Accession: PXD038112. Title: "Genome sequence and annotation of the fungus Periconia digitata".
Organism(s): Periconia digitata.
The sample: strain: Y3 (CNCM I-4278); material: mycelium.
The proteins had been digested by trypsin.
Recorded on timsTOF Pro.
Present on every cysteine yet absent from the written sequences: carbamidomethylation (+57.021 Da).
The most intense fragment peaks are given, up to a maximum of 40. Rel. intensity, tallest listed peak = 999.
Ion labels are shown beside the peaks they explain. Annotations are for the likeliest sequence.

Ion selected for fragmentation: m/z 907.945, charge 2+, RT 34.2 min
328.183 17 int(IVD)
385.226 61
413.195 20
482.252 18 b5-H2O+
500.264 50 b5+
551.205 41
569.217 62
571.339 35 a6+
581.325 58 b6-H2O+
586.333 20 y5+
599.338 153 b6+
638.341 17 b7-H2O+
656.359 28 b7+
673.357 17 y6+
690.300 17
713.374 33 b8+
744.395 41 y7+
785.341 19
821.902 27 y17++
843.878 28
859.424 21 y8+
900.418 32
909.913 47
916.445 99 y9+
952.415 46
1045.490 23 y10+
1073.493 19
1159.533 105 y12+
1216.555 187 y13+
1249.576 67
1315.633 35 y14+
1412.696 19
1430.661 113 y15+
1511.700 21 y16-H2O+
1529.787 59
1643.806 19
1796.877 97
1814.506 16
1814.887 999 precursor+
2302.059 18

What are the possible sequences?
{"ATIVDVGGGEGDASFALVH": "99%"}

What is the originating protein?
O-methyltransferase C-terminal domain-containing protein (PDIGIT_LOCUS4774, A0A9W4UBK7), residues 208 to 226.

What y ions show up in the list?
y5, y6, y7, y8, y9, y10, y12, y13, y14, y15 and y17.

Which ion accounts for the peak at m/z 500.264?
Peak at m/z 500.264, assigned b5+: the first 5 residues (ATIVD), charge 1+.

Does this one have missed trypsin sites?
None were missed.